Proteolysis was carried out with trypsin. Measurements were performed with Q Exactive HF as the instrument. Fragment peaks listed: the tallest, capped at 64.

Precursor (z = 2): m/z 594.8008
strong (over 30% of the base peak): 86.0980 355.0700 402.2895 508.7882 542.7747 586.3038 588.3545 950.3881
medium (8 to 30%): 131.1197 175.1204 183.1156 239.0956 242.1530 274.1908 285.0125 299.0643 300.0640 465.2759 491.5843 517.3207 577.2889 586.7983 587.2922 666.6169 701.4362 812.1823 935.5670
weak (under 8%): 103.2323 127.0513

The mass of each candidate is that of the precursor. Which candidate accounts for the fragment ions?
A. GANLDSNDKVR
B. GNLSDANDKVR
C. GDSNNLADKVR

C
Matched b and y ions by option: 3 for A, 3 for B and 5 for C.

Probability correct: 99%
Marked peaks:
ion	m/z
imm L/I	86.0980
y1	175.1204
y2	274.1908
y3	402.2895
y8++	465.2759
y9++	508.7882
y4	517.3207
precursor-NH3++	586.3038
y5	588.3545
y6	701.4362